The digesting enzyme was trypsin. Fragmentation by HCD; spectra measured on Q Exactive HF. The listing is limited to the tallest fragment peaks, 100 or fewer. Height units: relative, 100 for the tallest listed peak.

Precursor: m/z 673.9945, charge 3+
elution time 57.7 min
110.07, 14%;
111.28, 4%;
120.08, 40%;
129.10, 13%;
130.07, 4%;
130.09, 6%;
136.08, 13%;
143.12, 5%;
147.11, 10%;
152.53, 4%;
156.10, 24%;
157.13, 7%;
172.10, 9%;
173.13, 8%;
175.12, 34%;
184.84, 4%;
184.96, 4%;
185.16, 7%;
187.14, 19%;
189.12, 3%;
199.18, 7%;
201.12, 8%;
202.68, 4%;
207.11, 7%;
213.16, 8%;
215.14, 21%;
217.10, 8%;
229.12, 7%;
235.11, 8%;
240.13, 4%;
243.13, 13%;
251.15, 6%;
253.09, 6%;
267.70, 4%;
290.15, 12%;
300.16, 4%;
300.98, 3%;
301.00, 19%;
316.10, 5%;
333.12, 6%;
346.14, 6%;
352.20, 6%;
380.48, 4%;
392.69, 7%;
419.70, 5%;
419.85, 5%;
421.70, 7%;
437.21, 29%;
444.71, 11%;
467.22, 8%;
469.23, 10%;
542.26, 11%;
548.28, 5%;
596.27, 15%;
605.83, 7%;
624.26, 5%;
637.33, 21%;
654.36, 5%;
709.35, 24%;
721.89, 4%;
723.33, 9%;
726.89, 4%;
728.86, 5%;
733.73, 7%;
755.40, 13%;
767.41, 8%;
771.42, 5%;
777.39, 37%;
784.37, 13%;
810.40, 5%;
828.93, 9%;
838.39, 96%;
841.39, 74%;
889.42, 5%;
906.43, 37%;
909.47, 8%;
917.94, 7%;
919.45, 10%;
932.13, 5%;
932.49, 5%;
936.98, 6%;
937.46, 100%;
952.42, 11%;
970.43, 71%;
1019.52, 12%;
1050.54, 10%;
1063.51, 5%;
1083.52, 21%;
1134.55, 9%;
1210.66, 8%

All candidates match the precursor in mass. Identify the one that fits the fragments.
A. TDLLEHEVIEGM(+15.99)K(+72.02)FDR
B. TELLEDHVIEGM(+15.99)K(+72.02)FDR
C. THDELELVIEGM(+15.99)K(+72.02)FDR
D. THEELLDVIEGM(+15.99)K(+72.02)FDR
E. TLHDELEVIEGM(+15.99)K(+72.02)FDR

Final answer: E, TLHDELEVIEGM(+15.99)K(+72.02)FDR. Matching the b and y ions to the spectrum gives 16 for A, 15 for B, 16 for C, 15 for D and 21 for E.

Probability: 90%
Marked peaks: 110.07: immonium H, 120.08: immonium F, 175.12: y1, 185.16: internal VI-28, 187.14: a2, 201.12: internal EV-28, 213.16: internal VI, 215.14: b2, 229.12: internal EV, 243.13: internal EL, 251.15: internal LH, 253.09: internal HD, 290.15: y2, 300.16: internal IEG, 352.20: b3, 392.69: y5(2+), 419.70: b7(2+), 437.21: y3, 467.22: b4, 469.23: b8(2+), 542.26: y8(2+), 596.27: b5, 637.33: y4, 709.35: b6, 777.39: y12(2+), 784.37: y5, 810.40: a7, 838.39: b7, 841.39: y6, 906.43: y7-64, 909.47: a8, 919.45: b8-18, 937.46: b8, 952.42: y7-18, 970.43: y7, 1019.52: y8-64, 1050.54: b9, 1083.52: y8